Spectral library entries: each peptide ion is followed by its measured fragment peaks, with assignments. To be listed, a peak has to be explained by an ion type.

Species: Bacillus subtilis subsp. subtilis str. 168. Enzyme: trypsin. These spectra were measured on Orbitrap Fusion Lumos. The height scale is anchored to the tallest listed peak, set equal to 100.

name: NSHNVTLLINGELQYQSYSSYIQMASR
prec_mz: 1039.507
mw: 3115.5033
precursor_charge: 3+
peaks:
- {mz: 262.151, intensity: 25, annotation: "y2"}
- {mz: 333.188, intensity: 33, annotation: "y3"}
- {mz: 464.229, intensity: 32, annotation: "y4"}
- {mz: 552.253, intensity: 33, annotation: "b5"}
- {mz: 592.286, intensity: 34, annotation: "y5"}
- {mz: 705.371, intensity: 50, annotation: "y6"}
- {mz: 766.383, intensity: 38, annotation: "b7"}
- {mz: 879.468, intensity: 63, annotation: "b8"}
- {mz: 955.467, intensity: 31, annotation: "y8"}
- {mz: 992.552, intensity: 55, annotation: "b9"}
- {mz: 1042.497, intensity: 100, annotation: "y9"}
- {mz: 1116.540, intensity: 27, annotation: "b20-17(2+)"}
- {mz: 1205.562, intensity: 37, annotation: "y10"}
- {mz: 1292.594, intensity: 98, annotation: "y11"}
- {mz: 1292.667, intensity: 33, annotation: "b12"}
- {mz: 1420.653, intensity: 71, annotation: "y12"}
- {mz: 1583.719, intensity: 37, annotation: "y13"}
Certainty: 99%